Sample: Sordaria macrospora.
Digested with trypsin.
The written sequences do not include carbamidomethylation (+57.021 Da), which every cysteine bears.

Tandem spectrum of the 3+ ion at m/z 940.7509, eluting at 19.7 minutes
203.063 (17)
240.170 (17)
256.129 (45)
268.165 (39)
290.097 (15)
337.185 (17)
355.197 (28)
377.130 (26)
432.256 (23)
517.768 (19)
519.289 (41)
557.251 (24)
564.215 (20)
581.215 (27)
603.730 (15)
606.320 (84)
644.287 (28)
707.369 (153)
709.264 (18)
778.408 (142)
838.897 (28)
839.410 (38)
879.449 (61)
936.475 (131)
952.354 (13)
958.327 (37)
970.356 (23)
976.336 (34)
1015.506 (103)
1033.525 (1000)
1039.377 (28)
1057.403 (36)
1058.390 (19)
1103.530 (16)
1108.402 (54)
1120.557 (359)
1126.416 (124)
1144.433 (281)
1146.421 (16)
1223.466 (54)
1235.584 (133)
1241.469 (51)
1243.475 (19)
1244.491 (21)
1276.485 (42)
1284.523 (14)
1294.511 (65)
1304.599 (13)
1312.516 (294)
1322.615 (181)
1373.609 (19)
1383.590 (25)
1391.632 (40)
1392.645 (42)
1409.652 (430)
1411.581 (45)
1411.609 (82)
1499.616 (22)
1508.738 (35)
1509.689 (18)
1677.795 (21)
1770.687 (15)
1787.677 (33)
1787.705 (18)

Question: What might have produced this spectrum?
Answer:
* APHCN(+0.98)GASSSSSPAVSSDSPGTATSSGTVR (probable)

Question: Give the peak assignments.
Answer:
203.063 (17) [none]
240.170 (17) [none]
256.129 (45) [internal SPA]
268.165 (39) [internal PAV]
290.097 (15) [internal SSD]
337.185 (17) [none]
355.197 (28) [internal SPAV]
377.130 (26) [internal SSDS]
432.256 (23) [y4]
517.768 (19) [none]
519.289 (41) [y5]
557.251 (24) [none]
564.215 (20) [b12-NH3^2]
581.215 (27) [b5]
603.730 (15) [none]
606.320 (84) [y6]
644.287 (28) [none]
707.369 (153) [y7]
709.264 (18) [b7]
778.408 (142) [y8]
838.897 (28) [y18^2]
839.410 (38) [none]
879.449 (61) [y9]
936.475 (131) [y10]
952.354 (13) [b10-H2O]
958.327 (37) [none]
970.356 (23) [b10]
976.336 (34) [none]
1015.506 (103) [y11-H2O]
1033.525 (1000) [y11]
1039.377 (28) [b11-H2O]
1057.403 (36) [b11]
1058.390 (19) [none]
1103.530 (16) [y12-NH3]
1108.402 (54) [none]
1120.557 (359) [y12]
1126.416 (124) [b12-H2O]
1144.433 (281) [b12]
1146.421 (16) [none]
1223.466 (54) [b13-H2O]
1235.584 (133) [y13]
1241.469 (51) [b13]
1243.475 (19) [none]
1244.491 (21) [none]
1276.485 (42) [none]
1284.523 (14) [a14]
1294.511 (65) [b14-H2O]
1304.599 (13) [y14-H2O]
1312.516 (294) [b14]
1322.615 (181) [y14]
1373.609 (19) [none]
1383.590 (25) [a15]
1391.632 (40) [y15-H2O]
1392.645 (42) [y15-NH3]
1409.652 (430) [y15]
1411.581 (45) [b15]
1411.609 (82) [none]
1499.616 (22) [none]
1508.738 (35) [y16]
1509.689 (18) [none]
1677.795 (21) [none]
1770.687 (15) [b19-NH3]
1787.677 (33) [none]
1787.705 (18) [b19]

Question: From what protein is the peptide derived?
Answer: Zn(2)-C6 fungal-type domain-containing protein (SMACR_06700, A0A8S8ZPU2), residues 8 to 37.